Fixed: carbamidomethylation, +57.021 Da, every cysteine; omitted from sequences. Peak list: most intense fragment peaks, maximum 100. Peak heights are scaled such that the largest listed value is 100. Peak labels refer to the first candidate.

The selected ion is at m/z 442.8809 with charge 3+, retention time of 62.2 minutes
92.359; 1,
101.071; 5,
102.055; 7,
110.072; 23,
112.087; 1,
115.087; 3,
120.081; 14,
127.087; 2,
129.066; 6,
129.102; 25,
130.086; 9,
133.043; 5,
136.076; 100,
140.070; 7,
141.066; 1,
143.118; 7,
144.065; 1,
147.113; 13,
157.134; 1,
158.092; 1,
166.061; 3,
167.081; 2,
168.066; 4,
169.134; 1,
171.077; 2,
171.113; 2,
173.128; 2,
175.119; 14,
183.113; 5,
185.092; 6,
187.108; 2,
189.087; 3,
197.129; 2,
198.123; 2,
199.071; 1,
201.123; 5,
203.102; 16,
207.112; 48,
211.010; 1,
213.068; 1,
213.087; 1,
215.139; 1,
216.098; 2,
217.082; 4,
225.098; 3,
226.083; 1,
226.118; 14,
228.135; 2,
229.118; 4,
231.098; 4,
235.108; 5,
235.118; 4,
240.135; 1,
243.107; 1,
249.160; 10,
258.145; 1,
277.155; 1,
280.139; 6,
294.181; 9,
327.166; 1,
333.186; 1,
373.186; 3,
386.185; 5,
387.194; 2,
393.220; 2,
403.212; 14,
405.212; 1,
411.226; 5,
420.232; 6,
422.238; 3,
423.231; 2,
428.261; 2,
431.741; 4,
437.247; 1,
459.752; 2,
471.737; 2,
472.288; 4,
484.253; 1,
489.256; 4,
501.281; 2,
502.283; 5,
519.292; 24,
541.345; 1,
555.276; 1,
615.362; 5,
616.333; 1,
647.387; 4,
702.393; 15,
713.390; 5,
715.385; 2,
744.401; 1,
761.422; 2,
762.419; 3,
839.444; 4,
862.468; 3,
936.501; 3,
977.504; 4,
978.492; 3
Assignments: immonium E (102.055) | immonium H (110.072) | immonium R-NH3 (112.087) | immonium C(cam) (133.043) | y1-NH3+ (158.092) | y1+ (175.119) | a2+ (203.102) | b2-H2O+ (213.087) | b2+ (231.098) | y3-NH3+ (386.185) | y3+ (403.212) | y7-H2O++ (411.226) | y7++ (420.232) | int HSLV (437.247) | y8-H2O++ (459.752) | y4+ (502.283) | y5+ (615.362) | y6+ (702.393) | y7+ (839.444) | y8+ (936.501)
Proposed peptide: TECPHSLVPMR [99%]
PTMs: only the fixed ones | Formula: C55H91N17O17S2 | Theoretical neutral mass: 1325.6220 Da | Error: -0.9 ppm | Intensity explained: 24% | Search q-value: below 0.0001 | Protein: NADH:flavin oxidoreductase/NADH oxidase N-terminal domain-containing protein (LOC100803381, I1JAQ7) | Measured neutral mass: 1325.621 Da | Order not shown by the fragments: T1-E2, P9-M10

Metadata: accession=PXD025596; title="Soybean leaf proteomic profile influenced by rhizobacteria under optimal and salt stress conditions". The sample derives from Glycine max. Experimental condition: material: leaf; setting: growth chamber, vermiculite; time: 28 days after planting. The digesting enzyme was trypsin. MS instrument: Q Exactive HF.